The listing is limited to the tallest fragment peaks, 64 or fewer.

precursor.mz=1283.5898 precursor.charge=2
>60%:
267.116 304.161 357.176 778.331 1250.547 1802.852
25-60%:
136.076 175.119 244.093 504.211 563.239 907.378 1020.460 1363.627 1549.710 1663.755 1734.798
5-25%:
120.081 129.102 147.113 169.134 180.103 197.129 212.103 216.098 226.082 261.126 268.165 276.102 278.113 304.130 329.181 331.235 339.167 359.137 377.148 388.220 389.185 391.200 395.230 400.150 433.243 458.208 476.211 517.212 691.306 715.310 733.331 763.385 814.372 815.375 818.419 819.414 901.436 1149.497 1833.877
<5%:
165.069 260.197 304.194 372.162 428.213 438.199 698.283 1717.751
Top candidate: NEIM(ox)QTVANWITELESQSGDER
Conf.: 0.99
Modified residues: oxidation on M4
Elemental formula: C106H168N30O42S
Monoisotopic mass: 2565.1653 Da
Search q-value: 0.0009
Neutral mass: 2565.165 Da
Peak annotations:
y2	304.161
y11	1250.547
y7	778.331
b3	357.176
b2	244.093
y12	1363.627
y14	1663.755
y9	1020.460
y13	1549.710
y15	1734.798
y8	907.378
b4	504.211
y1	175.119
y5	563.239
int M(ox)Q	276.102
y16	1833.877
int M(ox)QT-H2O	359.137
y10	1149.497
y4	476.211
b6-H2O	715.310
a2	216.098
int M(ox)QT	377.148
a3	329.181
b2-H2O	226.082
y6	691.306
int IM(ox)Q	389.185
b3-H2O	339.167
int IM(ox)	261.126
b7-H2O	814.372
y15-NH3	1717.751

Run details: The study covers Spodoptera frugiperda and Trichoplusia ni. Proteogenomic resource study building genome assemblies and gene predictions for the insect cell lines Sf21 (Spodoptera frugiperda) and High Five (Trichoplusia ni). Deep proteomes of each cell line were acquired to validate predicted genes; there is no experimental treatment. Sample details: strain: Sf21; material: cells; extract: tryptic peptides, high pH reversed-phase prefractionated; method: MaxQuant Andromeda peak list, HCD FTMS. Digested with trypsin. Fragment m/z values are singly charged equivalents where a charge could be assigned, and as recorded otherwise.